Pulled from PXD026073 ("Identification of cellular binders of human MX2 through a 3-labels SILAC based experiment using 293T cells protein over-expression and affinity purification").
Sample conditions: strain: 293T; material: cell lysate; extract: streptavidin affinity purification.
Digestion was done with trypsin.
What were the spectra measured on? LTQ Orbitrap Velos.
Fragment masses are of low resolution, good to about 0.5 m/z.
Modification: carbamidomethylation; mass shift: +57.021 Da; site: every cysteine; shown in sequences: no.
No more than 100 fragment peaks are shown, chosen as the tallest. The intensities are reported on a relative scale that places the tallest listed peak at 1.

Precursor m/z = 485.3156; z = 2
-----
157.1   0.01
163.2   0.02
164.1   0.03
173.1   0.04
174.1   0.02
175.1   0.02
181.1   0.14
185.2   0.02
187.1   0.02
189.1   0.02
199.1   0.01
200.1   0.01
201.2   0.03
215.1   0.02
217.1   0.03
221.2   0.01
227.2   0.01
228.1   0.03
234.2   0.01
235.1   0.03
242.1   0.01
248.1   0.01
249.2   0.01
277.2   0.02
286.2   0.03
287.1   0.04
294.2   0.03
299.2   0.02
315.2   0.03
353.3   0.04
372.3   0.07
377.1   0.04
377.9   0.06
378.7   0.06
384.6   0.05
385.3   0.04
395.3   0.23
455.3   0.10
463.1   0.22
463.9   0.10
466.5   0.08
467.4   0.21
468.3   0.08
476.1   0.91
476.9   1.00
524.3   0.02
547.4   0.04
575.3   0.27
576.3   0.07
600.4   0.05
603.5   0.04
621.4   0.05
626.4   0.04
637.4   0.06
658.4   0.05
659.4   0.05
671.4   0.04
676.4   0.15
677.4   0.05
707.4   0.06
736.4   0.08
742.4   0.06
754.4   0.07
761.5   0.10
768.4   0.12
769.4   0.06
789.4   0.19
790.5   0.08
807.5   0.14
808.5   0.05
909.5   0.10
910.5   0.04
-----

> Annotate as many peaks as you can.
{"y1+ +R(+6.02)": 181.1, "y2+ +I": 294.2, "y3+ +T": 395.3, "y4+ +E": 524.3, "y5+ +L": 637.4, "y6+ +V": 736.4, "y7+ +A": 807.5, "b2+ +R(+6.02)A": 234.2, "b5+ +VLE": 575.3, "b6+ +T": 676.4, "b7+ +I": 789.4, "y1-H2O+": 163.2, "y1-NH3+": 164.1, "y2-NH3+": 277.2, "b2-NH3+": 217.1, "b3-H2O+": 315.2, "b6-H2O+": 658.4, "b6-NH3+": 659.4, "a5+": 547.4, "a7+": 761.5, "precursor-H2O++": 476.1, "b5+ 13C": 576.3, "b6+ 13C": 677.4, "y7+ 13C": 808.5}

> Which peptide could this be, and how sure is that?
{"R(+6.02)AVLETIR(+6.02)": "high, 99%"}

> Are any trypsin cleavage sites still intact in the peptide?
No missed cleavages.

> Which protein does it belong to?
RRP12-like protein (RRP12, Q5JTH9), residues 711 to 718.

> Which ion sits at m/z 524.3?
You are looking at y4+ at m/z 524.3, which corresponds to the last 4 residues (ETIR), charge 1+.

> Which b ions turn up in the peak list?
b2, b5, b6 and b7.